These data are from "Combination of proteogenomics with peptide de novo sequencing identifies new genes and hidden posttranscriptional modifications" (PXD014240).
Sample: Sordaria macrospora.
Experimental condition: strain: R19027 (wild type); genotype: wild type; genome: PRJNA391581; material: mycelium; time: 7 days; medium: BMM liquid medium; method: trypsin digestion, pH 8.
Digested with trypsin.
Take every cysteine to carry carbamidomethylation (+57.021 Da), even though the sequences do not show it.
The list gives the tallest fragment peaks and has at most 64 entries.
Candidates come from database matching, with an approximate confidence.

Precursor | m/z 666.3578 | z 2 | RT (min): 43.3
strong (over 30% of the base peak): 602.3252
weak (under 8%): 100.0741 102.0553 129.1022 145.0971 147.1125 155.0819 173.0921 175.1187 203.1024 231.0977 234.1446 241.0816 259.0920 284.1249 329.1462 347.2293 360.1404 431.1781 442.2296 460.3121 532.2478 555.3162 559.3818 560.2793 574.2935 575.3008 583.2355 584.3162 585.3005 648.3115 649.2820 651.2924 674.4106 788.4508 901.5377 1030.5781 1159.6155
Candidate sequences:
1) ATEELNDVIISK: 99%
Mods: none | Calculated mass: 1330.6980 Da | Precursor error: +2.3 ppm | Share of listed intensity explained: 36% | Bond coverage: 10 of 11 | Protein match: Antigenic cell wall galactomannoprotein (SMACR_01077, A0A8S8ZJI1) | Position in protein: 220-231 | Neutral mass: 1330.701 Da | Residues whose order the peaks leave open: A1-T2
Annotated peaks: 102.06 immonium E | 129.10 y1-18 | 145.10 a2 | 147.11 y1 | 155.08 b2-18 | 173.09 b2 | 234.14 y2 | 284.12 b3-18 | 329.15 internal-NDV | 347.23 y3 | 360.14 internal-TEE | 431.18 b4 | 442.23 internal-LNDV | 460.31 y4 | 559.38 y5 | 674.41 y6 | 788.45 y7 | 901.54 y8 | 1030.58 y9 | 1159.62 y10